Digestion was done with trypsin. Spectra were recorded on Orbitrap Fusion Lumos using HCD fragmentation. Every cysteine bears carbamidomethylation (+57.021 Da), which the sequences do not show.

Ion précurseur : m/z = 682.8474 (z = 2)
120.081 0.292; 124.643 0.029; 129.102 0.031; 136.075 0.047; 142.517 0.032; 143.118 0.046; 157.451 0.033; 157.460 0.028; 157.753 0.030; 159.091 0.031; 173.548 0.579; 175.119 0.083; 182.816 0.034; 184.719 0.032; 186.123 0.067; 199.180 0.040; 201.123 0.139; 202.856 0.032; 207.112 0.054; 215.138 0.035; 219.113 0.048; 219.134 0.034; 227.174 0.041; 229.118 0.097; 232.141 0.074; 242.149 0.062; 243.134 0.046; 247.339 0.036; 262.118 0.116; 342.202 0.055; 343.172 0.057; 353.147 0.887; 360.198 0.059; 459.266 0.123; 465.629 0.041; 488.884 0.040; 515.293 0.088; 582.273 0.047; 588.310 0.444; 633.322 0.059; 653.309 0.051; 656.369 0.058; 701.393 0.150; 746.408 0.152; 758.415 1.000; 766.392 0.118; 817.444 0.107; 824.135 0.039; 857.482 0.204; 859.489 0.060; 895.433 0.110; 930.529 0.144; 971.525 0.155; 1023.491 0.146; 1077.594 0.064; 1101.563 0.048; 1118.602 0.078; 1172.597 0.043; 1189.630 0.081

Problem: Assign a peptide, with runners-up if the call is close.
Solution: DLLQELAEFMR (98%)

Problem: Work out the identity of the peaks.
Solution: 120.081 [imm. F] | 175.119 [y1] | 201.123 [a2] | 229.118 [b2] | 342.202 [b3] | 582.273 [y4] | 653.309 [y5] | 766.392 [y6] | 895.433 [y7] | 1023.491 [y8]
Likely interfering peptide: FSGLDLLLAFNVGIEVQGR/3 at m/z 683.38, with 232.141 [y2] | 360.198 [y3] | 459.266 [y4] | 588.310 [y5] | 633.322 [b6] | 701.393 [y6] | 746.408 [b7] | 758.415 [y7] | 857.482 [y8] | 859.489 [b8] | 930.529 [b9] | 971.525 [y9] | 1077.594 [b10] | 1118.602 [y10] | 1189.630 [y11]